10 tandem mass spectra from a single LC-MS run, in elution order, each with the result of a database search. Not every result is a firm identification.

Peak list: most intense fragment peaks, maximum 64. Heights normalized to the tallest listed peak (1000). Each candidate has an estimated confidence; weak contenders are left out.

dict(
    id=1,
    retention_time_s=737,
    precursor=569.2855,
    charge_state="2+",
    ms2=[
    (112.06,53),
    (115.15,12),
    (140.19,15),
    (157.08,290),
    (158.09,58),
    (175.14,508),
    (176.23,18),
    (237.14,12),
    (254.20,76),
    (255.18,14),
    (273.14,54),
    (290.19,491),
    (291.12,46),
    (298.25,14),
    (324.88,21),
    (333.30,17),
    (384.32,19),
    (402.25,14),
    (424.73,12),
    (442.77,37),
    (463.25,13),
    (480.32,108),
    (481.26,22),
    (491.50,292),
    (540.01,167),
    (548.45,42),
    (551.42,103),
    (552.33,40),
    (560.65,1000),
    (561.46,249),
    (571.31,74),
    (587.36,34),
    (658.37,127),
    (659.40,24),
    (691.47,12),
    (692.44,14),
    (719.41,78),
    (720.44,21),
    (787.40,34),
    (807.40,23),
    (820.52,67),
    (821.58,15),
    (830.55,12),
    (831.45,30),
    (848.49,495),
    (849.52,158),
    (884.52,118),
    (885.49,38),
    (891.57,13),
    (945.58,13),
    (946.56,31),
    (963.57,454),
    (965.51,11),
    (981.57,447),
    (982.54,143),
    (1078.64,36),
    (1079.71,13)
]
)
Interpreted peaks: 158.09 = y1-NH3 | 237.14 = b2-NH3
Putative peptide: RPPEAPAEDR
Confidence: 60%
Could also be: other - 40%

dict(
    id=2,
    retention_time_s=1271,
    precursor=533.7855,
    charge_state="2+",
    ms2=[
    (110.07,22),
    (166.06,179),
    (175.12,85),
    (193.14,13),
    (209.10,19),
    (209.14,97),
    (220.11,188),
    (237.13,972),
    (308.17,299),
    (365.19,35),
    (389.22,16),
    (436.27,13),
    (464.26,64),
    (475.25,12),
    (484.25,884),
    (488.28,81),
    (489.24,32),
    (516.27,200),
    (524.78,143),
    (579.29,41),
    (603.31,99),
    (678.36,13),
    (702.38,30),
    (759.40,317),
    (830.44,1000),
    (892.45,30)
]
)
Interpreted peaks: 175.12 = y1 +R | 389.22 = y3 +VD | 488.28 = y4 +V | 603.31 = y5 +D | 702.38 = y6 +V | 759.40 = y7 +G | 830.44 = y8 +A | 484.25 = y9^2 +H | 237.13 = b2 +VH | 308.17 = b3 +A | 365.19 = b4 +G | 464.26 = b5 +V | 579.29 = b6 +D | 678.36 = b7 +V | 892.45 = b9 +VD | 475.25 = y9-H2O^2 | 209.14 = a2 | 436.27 = a5 | 524.78 = precursor-H2O^2 | 209.10 = internal-HA | 110.07 = Imm-H
Putative peptide: VHAGVDVVDR
Confidence: 99%
Could also be: none found
Precursor mass error: -0.2 ppm
Intensity explained: 87%

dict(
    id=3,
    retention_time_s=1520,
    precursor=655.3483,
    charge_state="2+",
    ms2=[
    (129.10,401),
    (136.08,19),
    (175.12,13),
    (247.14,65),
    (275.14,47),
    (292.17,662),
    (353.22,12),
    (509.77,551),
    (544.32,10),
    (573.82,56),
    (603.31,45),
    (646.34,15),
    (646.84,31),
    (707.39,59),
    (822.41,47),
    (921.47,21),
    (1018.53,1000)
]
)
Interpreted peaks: 175.12 = y1 +R | 544.32 = y4 +QQL | 707.39 = y5 +Y | 822.41 = y6 +D | 921.47 = y7 +V | 1018.53 = y8 +P | 509.77 = y8^2 | 573.82 = y9^2 +K | 292.17 = b2 +YK | 603.31 = b5 +PVD | 275.14 = b2-NH3 | 646.34 = precursor-H2O^2 | 646.84 = precursor-NH3^2 | 136.08 = Imm-Y
Putative peptide: YKPVDYQQLR
Confidence: 99%
Could also be: none found
Precursor mass error: -0.4 ppm
Intensity explained: 84%

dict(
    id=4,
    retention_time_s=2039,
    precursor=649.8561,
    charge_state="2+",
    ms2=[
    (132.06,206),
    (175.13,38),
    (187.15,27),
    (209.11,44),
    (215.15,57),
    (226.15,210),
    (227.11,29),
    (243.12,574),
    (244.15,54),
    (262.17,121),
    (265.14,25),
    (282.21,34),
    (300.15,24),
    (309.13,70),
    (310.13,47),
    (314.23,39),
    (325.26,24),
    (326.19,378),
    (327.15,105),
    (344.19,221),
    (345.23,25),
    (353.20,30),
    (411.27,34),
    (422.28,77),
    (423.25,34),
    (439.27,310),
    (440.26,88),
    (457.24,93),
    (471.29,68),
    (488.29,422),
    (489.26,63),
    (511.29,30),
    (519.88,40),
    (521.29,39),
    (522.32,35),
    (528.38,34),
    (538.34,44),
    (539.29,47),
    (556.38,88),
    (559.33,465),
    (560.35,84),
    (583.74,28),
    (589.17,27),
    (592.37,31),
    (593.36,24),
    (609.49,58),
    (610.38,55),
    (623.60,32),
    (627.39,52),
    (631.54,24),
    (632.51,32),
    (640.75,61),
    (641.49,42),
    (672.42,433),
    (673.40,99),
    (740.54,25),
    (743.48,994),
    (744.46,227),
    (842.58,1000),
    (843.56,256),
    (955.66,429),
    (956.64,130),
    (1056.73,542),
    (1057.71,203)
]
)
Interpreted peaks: 457.24 = b4 | 244.15 = y2-H2O
Putative peptide: NQTLVALAPESR
Confidence: 60%
Could also be: other - 40%

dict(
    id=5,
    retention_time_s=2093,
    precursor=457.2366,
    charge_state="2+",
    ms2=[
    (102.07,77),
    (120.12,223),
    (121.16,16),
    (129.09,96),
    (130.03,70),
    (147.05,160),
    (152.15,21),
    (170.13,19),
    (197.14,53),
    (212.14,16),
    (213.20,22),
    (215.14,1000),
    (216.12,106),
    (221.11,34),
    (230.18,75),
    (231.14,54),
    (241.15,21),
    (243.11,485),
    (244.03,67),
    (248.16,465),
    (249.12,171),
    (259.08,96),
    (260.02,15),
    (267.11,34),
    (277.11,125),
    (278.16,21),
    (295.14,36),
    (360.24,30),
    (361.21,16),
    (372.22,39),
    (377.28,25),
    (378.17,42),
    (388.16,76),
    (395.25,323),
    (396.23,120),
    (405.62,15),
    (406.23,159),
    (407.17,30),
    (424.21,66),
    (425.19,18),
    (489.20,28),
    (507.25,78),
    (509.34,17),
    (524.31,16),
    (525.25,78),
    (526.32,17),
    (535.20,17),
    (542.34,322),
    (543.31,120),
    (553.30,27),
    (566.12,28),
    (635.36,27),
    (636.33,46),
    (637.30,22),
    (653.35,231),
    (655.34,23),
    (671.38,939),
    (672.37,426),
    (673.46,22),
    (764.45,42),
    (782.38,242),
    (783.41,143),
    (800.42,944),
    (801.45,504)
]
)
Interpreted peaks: 248.16 = y2 +TK | 231.14 = y2-NH3 | 782.38 = y6-H2O | 215.14 = a2
Putative peptide: LEEFFTK
Confidence: 60%
Could also be: other - 40%

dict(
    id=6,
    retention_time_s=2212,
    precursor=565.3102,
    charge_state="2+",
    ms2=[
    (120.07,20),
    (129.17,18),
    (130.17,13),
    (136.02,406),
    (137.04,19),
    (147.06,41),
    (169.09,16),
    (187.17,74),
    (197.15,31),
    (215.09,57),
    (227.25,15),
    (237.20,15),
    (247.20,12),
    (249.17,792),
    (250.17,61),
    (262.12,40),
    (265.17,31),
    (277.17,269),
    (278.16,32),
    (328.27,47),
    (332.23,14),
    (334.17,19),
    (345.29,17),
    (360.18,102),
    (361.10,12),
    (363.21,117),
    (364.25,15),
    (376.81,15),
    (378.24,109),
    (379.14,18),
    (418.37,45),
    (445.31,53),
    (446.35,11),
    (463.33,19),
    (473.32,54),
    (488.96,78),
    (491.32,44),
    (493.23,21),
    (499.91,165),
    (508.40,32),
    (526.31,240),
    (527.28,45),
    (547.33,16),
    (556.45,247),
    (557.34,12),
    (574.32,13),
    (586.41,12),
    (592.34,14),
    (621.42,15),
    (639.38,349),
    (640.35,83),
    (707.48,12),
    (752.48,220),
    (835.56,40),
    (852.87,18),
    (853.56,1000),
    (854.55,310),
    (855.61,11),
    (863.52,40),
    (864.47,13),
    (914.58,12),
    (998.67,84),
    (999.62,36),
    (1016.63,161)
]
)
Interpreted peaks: none
Putative peptide: LYTIIYTDK
Confidence: 60%
Could also be: other - 40%

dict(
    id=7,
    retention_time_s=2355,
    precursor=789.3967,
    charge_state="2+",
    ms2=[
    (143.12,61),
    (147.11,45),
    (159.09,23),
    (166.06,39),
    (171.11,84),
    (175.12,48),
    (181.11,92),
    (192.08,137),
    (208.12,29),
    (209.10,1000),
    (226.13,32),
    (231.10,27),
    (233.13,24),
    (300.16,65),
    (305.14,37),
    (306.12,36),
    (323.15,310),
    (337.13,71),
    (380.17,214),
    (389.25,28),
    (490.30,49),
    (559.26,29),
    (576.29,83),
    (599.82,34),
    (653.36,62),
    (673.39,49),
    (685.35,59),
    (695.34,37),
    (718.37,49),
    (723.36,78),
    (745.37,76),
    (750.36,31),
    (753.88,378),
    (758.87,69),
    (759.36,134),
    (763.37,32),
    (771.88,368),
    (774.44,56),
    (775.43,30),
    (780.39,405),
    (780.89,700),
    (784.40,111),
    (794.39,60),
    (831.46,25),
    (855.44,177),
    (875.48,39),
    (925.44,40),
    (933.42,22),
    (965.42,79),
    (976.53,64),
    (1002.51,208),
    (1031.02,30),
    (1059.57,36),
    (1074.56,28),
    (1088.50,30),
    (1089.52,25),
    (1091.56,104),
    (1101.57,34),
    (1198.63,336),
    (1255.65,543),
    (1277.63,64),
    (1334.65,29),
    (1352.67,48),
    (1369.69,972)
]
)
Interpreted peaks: 175.12 = y1 +R | 389.25 = y3 +TL | 490.30 = y4 +T | 653.36 = y5 +Y | 784.40 = y6 +M | 855.44 = y7 +A | 1002.51 = y8 +F | 1101.57 = y9 +V | 1198.63 = y10 +P | 599.82 = y10^2 | 1255.65 = y11 +G | 1369.69 = y12 +N | 685.35 = y12^2 | 753.88 = y13^2 +H | 209.10 = b2 +AH | 323.15 = b3 +N | 380.17 = b4 +G | 576.29 = b6 +PV | 723.36 = b7 +F | 794.39 = b8 +A | 925.44 = b9 +M | 1088.50 = b10 +Y | 1352.67 = y12-NH3 | 745.37 = y13-NH3^2 | 305.14 = b3-H2O | 306.12 = b3-NH3 | 559.26 = b6-NH3 | 181.11 = a2 | 780.39 = precursor-H2O^2 | 780.89 = precursor-NH3^2
Putative peptide: AHNGPVFAMYTTLR
Confidence: 99%
Could also be: none found
Precursor mass error: -2.0 ppm
Intensity explained: 76%

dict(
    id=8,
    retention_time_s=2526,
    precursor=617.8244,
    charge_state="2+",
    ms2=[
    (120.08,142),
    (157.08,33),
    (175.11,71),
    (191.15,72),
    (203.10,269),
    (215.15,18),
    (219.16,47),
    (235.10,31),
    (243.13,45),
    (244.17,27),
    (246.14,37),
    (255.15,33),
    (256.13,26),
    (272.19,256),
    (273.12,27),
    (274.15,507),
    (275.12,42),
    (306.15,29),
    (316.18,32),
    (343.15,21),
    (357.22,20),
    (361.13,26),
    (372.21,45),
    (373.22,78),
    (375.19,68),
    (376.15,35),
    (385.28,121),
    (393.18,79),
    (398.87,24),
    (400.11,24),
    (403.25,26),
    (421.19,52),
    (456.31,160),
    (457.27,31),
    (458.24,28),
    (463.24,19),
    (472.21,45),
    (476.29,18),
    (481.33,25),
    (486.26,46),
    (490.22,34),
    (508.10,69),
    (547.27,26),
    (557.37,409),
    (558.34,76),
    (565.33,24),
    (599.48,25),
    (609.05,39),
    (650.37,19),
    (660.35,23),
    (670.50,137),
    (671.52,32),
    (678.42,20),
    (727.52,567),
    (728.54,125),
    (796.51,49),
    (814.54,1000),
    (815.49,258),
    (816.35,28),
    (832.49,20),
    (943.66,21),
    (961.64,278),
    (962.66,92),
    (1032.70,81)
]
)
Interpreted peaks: none
Putative peptide: SDAFSGLTALPR
Confidence: 60%
Could also be: other - 40%

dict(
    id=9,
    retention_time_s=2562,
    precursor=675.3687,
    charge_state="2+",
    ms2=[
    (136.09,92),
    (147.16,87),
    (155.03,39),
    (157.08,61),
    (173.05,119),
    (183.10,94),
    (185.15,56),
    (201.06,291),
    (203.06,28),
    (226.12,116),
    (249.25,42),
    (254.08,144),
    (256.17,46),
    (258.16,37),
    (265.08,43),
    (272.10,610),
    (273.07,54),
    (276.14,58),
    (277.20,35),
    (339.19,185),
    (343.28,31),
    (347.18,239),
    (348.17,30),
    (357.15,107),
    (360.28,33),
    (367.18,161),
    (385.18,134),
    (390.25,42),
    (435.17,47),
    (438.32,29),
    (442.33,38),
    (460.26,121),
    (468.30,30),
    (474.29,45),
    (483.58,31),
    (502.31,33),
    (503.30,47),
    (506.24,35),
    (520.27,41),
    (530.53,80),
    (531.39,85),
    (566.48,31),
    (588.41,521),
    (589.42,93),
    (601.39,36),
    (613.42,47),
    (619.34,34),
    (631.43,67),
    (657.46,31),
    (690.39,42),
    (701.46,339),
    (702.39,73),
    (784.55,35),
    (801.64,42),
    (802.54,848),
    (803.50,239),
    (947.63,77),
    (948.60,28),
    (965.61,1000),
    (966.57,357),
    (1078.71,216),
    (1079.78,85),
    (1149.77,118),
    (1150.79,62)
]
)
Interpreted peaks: none
Putative peptide: EAALYTLGAIAEK
Confidence: 60%
Could also be: other - 40%

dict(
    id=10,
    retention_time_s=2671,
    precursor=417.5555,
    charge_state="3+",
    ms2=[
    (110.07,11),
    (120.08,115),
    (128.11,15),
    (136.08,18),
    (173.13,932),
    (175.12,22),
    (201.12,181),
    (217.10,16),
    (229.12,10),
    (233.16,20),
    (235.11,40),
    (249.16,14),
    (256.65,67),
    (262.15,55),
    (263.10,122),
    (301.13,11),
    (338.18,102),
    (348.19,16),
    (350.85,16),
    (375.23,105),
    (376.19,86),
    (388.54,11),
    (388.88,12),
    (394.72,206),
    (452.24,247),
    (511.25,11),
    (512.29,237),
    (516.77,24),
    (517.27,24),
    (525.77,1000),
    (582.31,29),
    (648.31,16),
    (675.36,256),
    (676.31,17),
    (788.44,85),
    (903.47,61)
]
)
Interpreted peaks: 175.12 = y1 +R | 262.15 = y2 +S | 375.23 = y3 +L | 512.29 = y4 +H | 256.65 = y4^2 | 675.36 = y5 +Y | 338.18 = y5^2 | 788.44 = y6 +I | 394.72 = y6^2 | 903.47 = y7 +D | 452.24 = y7^2 | 525.77 = y8^2 +F | 350.85 = y8^3 | 582.31 = y9^2 +L | 388.54 = y9^3 | 201.12 = b2 +SL | 348.19 = b3 +F | 516.77 = y8-H2O^2 | 173.13 = a2 | 229.12 = internal-DI | 235.11 = internal-FD-CO | 263.10 = internal-FD | 301.13 = internal-YH | 376.19 = internal-LFD | 110.07 = Imm-H | 120.08 = Imm-F | 136.08 = Imm-Y | 388.88 = y9^3 13C | 517.27 = y8-H2O^2 13C
Putative peptide: SLFDIYHLSR
Confidence: 99%
Could also be: none found
Precursor mass error: -0.7 ppm
Intensity explained: 97%

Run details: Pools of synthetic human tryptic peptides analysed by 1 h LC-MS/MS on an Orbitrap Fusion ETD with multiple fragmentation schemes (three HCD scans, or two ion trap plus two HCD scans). Experimental condition: run type: standard. Tandem mass spectra were obtained by HCD. These are synthetic peptides, not a digest.